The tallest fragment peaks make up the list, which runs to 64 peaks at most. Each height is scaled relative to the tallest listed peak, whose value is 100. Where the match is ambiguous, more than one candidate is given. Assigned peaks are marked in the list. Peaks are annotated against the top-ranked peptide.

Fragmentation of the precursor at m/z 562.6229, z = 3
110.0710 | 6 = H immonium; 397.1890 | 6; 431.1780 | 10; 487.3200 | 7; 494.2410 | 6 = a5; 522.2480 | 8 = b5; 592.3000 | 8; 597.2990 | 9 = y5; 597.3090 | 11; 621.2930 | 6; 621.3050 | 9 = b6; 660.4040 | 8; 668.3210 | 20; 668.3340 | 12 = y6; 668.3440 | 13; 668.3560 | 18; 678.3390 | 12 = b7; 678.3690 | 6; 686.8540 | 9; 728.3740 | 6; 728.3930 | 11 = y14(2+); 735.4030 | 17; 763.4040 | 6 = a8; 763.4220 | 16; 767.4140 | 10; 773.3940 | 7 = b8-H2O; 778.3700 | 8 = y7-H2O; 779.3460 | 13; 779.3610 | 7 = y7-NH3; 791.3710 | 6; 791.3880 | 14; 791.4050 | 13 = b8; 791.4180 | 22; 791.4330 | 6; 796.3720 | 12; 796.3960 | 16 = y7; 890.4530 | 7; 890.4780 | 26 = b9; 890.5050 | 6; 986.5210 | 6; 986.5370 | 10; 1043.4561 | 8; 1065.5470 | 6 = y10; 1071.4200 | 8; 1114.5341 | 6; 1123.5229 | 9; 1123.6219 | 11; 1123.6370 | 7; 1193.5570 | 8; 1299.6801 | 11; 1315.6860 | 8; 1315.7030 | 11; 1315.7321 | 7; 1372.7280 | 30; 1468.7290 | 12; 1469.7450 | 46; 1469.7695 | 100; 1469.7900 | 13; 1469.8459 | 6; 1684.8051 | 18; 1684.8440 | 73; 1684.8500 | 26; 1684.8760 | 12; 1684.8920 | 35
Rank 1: TEGPHVGLVQASEHPK, very strong
Modifications: none
Elemental formula: C73H116N22O24
Calculated monoisotopic mass: 1684.8533 Da
Error: -3.8 ppm
Source protein: Cochlin (COCH, O43405)
Residues: 199-214
Taxon: Homo sapiens
Neutral mass: 1684.847 Da

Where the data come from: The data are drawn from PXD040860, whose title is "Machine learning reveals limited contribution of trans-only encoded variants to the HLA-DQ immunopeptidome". Source organism: Homo sapiens. Sample conditions: run type: fraction series; strain: IHW09043; material: HLA-homozygous B lymphoblastoid cells; medium: RPMI with 15% fetal bovine serum and sodium pyruvate; extract: HLA-DQ-bound peptides (SPVL3 antibody affinity eluate); fraction: RP-HPLC fraction 17. These are peptides measured without any protease digest. Spectrometer: TripleTOF 5600.